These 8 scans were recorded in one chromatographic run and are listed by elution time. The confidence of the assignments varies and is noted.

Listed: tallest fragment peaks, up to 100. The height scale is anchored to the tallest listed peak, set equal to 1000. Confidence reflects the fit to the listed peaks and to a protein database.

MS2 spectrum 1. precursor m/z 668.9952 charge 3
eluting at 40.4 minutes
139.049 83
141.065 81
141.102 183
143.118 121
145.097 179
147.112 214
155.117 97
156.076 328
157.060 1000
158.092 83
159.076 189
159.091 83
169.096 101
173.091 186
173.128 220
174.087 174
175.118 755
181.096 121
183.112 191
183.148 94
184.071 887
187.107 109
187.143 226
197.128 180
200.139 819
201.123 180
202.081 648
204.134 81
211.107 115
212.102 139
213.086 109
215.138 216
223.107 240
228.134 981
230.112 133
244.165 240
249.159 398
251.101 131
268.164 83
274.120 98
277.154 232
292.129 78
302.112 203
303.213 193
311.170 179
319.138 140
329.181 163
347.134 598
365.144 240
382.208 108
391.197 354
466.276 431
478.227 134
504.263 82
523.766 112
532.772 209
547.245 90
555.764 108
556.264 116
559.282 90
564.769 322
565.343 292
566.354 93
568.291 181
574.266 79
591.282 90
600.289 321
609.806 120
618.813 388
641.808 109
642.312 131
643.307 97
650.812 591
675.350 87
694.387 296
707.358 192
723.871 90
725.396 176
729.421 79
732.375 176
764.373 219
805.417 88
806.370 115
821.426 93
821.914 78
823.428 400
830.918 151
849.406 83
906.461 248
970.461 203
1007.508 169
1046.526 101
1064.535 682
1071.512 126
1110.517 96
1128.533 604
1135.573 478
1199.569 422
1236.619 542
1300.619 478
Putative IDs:
1) (cam)-GSYLNITAGTM(ox)EEVYKR (moderate, 75%)
Precursor neutral mass: 2003.964 Da
Ions assigned: 158.092 [y1-NH3], 174.087 [a2], 175.118 [y1], 184.071 [b2-H2O], 202.081 [b2], 212.102 [internal TAG-H2O], 230.112 [internal TAG], 303.213 [y2], 311.170 [internal NIT-H2O], 329.181 [internal NIT], 347.134 [b3-H2O], 365.144 [b3], 391.197 [internal YLN], 466.276 [y3], 478.227 [b4], 532.772 [y9-CH4SO^2], 555.764 [y9-H2O^2], 556.264 [y9-H2O^2 isotope], 564.769 [y9^2], 565.343 [y4], 568.291 [y10-CH4SO^2], 574.266 [b5-H2O], 591.282 [y10-H2O^2], 600.289 [y10^2], 618.813 [y11-CH4SO^2], 641.808 [y11-H2O^2], 642.312 [y11-H2O^2 isotope], 650.812 [y11^2], 675.350 [y12-CH4SO^2], 694.387 [y5], 707.358 [y12^2], 732.375 [y13-CH4SO^2], 764.373 [y13^2], 805.417 [y6-H2O], 823.428 [y6], 906.461 [y7-CH4SO], 970.461 [y7], 1007.508 [y8-CH4SO], 1064.535 [y9-CH4SO], 1071.512 [y8], 1110.517 [y9-H2O], 1128.533 [y9], 1135.573 [y10-CH4SO], 1199.569 [y10], 1236.619 [y11-CH4SO], 1300.619 [y11]

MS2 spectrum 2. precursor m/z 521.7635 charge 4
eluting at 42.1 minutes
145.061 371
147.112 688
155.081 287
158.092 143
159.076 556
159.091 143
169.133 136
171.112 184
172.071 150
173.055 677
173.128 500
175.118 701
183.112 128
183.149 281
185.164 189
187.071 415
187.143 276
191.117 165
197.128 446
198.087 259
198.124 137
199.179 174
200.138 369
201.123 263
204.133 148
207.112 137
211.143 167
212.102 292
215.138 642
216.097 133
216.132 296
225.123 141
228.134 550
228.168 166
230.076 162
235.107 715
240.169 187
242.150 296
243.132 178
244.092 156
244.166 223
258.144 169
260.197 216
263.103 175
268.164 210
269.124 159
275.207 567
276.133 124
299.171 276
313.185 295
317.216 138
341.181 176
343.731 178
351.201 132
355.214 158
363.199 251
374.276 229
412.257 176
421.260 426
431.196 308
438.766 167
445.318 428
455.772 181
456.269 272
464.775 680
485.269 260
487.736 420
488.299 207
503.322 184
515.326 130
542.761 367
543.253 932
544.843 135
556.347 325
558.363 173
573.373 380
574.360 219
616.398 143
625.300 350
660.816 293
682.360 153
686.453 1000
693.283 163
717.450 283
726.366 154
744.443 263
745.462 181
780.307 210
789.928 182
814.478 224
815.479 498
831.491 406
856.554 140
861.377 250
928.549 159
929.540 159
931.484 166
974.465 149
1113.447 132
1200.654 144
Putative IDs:
1) GDADFSKYGD(cam)DGILQAVKK (low, 50%)
2) GDADFSKYGDD(cam)GILQAVKK (very low, 25%)
The doubt is over which residue is modified.
Precursor neutral mass: 2083.025 Da
Ions assigned under the best match: 145.061 [a2], 147.112 [y1], 173.055 [b2], 216.097 [a3], 244.092 [b3], 275.207 [y2], 299.171 [internal QAV], 313.185 [internal LQA], 343.731 [y6^2], 363.199 [internal FSK], 374.276 [y3], 412.257 [internal GILQ], 556.347 [y5-NH3], 573.373 [y5], 682.360 [y12^2], 686.453 [y6], 789.928 [y14^2], 856.554 [y8], 1113.447 [b10], 1200.654 [y11]

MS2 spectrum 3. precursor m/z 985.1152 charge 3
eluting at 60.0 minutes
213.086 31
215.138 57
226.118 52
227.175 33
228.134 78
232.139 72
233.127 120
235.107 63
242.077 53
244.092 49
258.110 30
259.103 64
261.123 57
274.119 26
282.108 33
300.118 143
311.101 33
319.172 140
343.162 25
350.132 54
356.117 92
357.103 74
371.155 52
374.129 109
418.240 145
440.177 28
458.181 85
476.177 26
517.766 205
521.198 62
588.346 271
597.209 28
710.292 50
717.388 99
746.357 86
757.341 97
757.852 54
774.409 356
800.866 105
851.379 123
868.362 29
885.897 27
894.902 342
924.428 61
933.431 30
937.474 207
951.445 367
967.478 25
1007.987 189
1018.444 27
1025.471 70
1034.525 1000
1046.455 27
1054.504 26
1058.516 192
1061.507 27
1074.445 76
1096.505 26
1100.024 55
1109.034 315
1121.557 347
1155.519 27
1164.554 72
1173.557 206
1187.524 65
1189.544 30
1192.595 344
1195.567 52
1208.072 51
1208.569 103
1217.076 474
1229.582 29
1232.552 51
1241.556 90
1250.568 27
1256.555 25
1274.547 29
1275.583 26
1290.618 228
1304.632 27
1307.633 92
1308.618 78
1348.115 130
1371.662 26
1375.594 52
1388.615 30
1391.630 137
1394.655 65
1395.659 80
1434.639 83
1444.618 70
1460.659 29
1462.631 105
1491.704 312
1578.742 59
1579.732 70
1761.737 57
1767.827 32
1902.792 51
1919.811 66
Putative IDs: none found
Precursor neutral mass: 2952.324 Da

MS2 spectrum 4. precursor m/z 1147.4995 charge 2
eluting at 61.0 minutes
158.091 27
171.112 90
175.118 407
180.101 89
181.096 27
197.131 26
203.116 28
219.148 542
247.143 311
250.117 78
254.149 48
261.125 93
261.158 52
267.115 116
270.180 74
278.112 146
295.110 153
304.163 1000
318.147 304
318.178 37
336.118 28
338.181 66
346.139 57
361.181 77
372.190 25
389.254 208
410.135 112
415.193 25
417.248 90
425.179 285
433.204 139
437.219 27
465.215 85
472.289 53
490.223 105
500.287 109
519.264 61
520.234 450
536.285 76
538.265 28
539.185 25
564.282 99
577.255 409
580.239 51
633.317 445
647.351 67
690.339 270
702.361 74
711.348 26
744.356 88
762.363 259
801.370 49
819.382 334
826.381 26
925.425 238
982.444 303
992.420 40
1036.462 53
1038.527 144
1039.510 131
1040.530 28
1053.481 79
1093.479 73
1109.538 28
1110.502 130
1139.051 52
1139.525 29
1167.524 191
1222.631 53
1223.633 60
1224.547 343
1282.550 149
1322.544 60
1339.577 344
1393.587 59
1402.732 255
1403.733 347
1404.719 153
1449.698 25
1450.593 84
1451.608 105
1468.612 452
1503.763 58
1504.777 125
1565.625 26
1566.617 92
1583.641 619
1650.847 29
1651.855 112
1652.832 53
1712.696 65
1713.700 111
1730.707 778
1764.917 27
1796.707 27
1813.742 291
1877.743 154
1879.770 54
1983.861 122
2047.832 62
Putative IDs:
1) FVGLM(ox)FDEDNQYELSEE(cam)R (moderate, 65%)
2) FVGLM(ox)FDEDNQYE(cam)LSEER (very low, 5%)
The doubt is over which residue is modified.
Precursor neutral mass: 2292.984 Da
Ions assigned under the best match: 158.091 [y1-NH3], 171.112 [internal GL], 175.118 [y1], 219.148 [a2], 247.143 [b2], 261.125 [internal LM(ox)], 267.115 [internal M(ox)F-CO], 270.180 [internal VGL], 295.110 [internal M(ox)F], 304.163 [b3], 318.147 [internal GLM(ox)], 361.181 [y2], 389.254 [a4], 410.135 [internal M(ox)FD], 417.248 [b4], 465.215 [internal GLM(ox)F], 490.223 [y3], 500.287 [b5-CH4SO], 536.285 [a5], 564.282 [b5], 577.255 [y4], 647.351 [b6-CH4SO], 690.339 [y5], 711.348 [b6], 801.370 [y6-H2O], 819.382 [y6], 826.381 [b7], 982.444 [y7], 1093.479 [y8-NH3], 1110.502 [y8], 1224.547 [y9], 1322.544 [y10-NH3], 1339.577 [y10], 1450.593 [y11-H2O], 1451.608 [y11-H2O isotope], 1468.612 [y11], 1565.625 [y12-H2O], 1566.617 [y12-NH3], 1583.641 [y12], 1712.696 [y13-H2O], 1713.700 [y13-H2O isotope], 1730.707 [y13], 1813.742 [y14-CH4SO], 1877.743 [y14], 1983.861 [y16-CH4SO], 2047.832 [y16]

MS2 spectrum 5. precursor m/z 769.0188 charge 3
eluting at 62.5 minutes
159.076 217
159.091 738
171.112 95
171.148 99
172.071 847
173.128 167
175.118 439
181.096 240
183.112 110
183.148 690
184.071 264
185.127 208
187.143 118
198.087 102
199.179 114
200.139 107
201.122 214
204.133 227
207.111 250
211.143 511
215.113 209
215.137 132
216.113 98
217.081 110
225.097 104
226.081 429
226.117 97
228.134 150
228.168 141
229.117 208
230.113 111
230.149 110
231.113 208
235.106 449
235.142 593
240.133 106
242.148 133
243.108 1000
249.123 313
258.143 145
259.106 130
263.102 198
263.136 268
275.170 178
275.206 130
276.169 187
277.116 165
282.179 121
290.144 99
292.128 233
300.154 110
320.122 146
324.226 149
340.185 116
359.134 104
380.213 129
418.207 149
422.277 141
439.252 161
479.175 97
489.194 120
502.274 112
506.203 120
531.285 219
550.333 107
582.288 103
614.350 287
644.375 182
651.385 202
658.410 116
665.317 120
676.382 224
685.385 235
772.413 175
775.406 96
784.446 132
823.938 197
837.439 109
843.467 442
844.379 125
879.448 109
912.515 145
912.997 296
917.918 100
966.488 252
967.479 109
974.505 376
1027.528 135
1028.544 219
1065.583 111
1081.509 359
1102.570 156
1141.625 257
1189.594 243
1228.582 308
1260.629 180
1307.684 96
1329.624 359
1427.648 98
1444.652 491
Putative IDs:
1) NGAIDFGWDTFDEE(cam)TQFKK (high, 85%)
2) NGAIDFGWDTFDE(cam)ETQFKK (very low, 5%)
The doubt is over which residue is modified.
PTMs: carbamidomethylation on E14; Molecular formula: C104H145N25O35; Cleavages seen: 14 of 18; Precursor neutral mass: 2304.035 Da
Ions assigned under the best match: 159.091 [Imm-W], 172.071 [b2], 215.113 [a3], 225.097 [b3-H2O], 226.081 [b3-NH3], 242.148 [internal GAI], 243.108 [b3], 275.206 [y2], 300.154 [internal AID], 320.122 [internal DFG], 359.134 [internal GWD], 422.277 [y3], 479.175 [internal DTFD], 506.203 [internal DFGW], 550.333 [y4], 651.385 [y5], 665.317 [y10^2], 837.439 [y6], 844.379 [y13^2], 917.918 [y14^2], 966.488 [y7], 1081.509 [y8], 1228.582 [y9], 1329.624 [y10], 1444.652 [y11]

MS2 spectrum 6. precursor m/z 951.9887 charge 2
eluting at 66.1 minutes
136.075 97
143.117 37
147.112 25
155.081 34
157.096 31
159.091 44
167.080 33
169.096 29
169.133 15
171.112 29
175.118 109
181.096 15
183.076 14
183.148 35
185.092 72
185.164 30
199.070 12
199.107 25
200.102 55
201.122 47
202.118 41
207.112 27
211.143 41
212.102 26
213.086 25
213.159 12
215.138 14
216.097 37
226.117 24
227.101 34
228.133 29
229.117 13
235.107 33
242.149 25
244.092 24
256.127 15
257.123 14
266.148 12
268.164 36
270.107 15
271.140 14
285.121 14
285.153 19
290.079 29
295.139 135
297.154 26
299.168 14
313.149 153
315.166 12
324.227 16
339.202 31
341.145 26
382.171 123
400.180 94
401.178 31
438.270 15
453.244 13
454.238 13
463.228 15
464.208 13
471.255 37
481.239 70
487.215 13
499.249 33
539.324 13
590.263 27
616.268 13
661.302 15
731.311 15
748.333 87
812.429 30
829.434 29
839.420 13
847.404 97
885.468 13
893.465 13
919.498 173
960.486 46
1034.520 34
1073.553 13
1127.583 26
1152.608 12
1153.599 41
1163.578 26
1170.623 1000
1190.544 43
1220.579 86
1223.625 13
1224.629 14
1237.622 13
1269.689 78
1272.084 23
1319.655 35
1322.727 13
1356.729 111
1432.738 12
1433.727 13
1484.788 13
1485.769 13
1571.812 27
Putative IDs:
1) FSPSQSVPLIVSAGWD(cam)R (moderate, 70%)
Precursor neutral mass: 1901.963 Da
Ions assigned: 157.096 [internal SP-CO], 159.091 [Imm-W], 167.080 [internal SP-H2O], 175.118 [y1], 183.148 [internal PL-CO], 185.092 [internal SP], 185.164 [internal IV-CO], 207.112 [a2], 211.143 [internal PL], 213.159 [internal IV], 216.097 [internal SQ], 235.107 [b2], 295.139 [internal PSQ-H2O], 297.154 [internal QSV-H2O], 313.149 [internal PSQ], 315.166 [internal QSV], 324.227 [internal PLI], 400.180 [internal SPSQ], 401.178 [b4-H2O], 499.249 [internal PSQSV], 590.263 [y4], 616.268 [b6-H2O], 661.302 [y5], 731.311 [y6-NH3], 748.333 [y6], 847.404 [y7], 960.486 [y8], 1152.608 [y10-H2O], 1153.599 [y10-NH3], 1170.623 [y10], 1269.689 [y11], 1356.729 [y12], 1484.788 [y13], 1571.812 [y14]

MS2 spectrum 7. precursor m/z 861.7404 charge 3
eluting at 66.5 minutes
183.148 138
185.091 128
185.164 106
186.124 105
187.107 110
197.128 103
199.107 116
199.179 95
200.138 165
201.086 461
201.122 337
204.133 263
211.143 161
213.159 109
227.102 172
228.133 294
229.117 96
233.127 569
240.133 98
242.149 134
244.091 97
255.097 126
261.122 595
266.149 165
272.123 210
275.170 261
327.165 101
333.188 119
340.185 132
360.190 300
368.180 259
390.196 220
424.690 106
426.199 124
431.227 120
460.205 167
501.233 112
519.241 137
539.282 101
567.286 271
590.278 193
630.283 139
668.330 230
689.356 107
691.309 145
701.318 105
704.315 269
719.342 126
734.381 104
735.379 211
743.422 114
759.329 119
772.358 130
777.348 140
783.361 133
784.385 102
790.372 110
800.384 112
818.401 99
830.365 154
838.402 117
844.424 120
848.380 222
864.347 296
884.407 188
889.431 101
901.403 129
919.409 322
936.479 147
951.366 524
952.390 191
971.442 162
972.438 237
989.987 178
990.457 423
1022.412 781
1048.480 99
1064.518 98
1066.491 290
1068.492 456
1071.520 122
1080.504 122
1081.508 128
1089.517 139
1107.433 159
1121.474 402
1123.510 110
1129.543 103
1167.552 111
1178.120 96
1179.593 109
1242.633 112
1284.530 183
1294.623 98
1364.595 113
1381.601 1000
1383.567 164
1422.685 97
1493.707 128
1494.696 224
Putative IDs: no reliable match
Precursor neutral mass: 2582.199 Da

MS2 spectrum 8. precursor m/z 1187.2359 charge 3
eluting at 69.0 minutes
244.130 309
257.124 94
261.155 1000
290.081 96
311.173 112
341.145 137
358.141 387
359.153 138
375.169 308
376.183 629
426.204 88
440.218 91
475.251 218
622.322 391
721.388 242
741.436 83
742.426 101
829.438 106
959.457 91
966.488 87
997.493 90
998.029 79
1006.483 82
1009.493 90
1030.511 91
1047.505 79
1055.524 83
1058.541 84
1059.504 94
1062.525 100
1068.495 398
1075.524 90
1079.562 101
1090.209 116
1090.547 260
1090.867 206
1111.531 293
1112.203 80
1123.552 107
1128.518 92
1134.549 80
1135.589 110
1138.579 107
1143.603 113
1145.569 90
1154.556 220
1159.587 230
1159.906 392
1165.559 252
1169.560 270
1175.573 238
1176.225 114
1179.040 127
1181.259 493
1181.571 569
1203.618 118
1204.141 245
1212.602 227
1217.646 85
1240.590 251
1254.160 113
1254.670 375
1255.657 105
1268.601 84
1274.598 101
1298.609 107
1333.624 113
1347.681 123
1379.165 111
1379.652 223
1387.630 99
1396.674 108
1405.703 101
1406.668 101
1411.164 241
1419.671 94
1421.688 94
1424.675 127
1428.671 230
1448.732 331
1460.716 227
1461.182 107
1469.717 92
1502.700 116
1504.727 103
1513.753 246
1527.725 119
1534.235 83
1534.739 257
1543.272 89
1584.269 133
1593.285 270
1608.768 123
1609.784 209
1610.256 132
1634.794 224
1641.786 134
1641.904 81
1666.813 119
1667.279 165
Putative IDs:
1) QVM(ox)C(cam)ESDSVTHLYTLVVRPDNTFEVFVDNK via the M+1 peak (high, 90%)
PTMs: oxidation on M3 and carbamidomethylation on C4; Molecular formula: C155H240N40O52S2; Cleavages seen: 11 of 29; Precursor neutral mass: 3558.686 Da (M+1 peak)
Ions assigned: 244.130 [y2-NH3], 261.155 [y2], 311.173 [b3-CH4SO], 358.141 [b3-NH3], 359.153 [y3-NH3], 375.169 [b3], 376.183 [y3], 475.251 [y4], 622.322 [y5], 721.388 [y6], 997.493 [y8], 1059.504 [b18-NH3^2], 1165.559 [b20-NH3^2], 1203.618 [y20^2], 1212.602 [y10], 1254.160 [y21^2], 1254.670 [y21^2 isotope], 1406.668 [y12-H2O], 1411.164 [b24-NH3^2], 1419.671 [b24^2], 1424.675 [y12], 1534.235 [b26-NH3^2], 1534.739 [b26-NH3^2 isotope], 1584.269 [y27-NH3^2]

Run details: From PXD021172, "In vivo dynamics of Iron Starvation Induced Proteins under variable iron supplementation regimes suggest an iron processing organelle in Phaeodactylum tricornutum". The biological material was derived from Phaeodactylum tricornutum. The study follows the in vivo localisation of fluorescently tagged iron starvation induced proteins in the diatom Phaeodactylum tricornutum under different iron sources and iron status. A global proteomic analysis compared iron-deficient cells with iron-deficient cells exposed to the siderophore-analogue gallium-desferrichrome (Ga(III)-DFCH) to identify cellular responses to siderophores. Sample details: material: cells. Enzyme used for proteolysis: trypsin. Which instrument? Q Exactive Plus.